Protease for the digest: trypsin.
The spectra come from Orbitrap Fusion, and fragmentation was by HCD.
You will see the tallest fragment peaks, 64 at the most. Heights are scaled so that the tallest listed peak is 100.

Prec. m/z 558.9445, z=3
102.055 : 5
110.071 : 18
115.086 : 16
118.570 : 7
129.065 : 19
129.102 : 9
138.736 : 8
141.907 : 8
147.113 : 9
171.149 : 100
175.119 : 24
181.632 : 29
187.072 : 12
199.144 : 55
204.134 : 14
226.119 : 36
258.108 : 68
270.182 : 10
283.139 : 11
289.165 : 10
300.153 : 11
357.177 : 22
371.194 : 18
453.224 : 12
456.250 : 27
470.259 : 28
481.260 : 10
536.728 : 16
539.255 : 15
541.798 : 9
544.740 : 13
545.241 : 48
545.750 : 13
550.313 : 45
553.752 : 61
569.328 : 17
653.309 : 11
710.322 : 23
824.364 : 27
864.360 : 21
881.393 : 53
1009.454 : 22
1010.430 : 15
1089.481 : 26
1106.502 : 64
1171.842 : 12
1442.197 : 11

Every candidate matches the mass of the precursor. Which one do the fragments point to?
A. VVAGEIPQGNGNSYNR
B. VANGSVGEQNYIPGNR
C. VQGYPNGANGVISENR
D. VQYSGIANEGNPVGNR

VVAGEIPQGNGNSYNR (A). Ion types: b and y; matched: 14 for A, 2 for B, 2 for C and 2 for D.

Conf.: 99%
Peak assignments: imm(E) = 102.055, int. AG = 129.065, a(2) = 171.149, y(1) = 175.119, int. GE = 187.072, b(2) = 199.144, int. PQ = 226.119, int. AGE = 258.108, b(3) = 270.182, int. PQG = 283.139, y(2) = 289.165, int. VAGE = 357.177, int. AGEI = 371.194, b(5) = 456.250, y(4) = 539.255, y(10)-H2O++ = 544.740, y(10)-NH3++ = 545.241, y(10)++ = 553.752, b(6) = 569.328, y(5) = 653.309, y(6) = 710.322, y(7) = 824.364, y(8)-NH3 = 864.360, y(8) = 881.393, y(9) = 1009.454, y(10)-NH3 = 1089.481, y(10) = 1106.502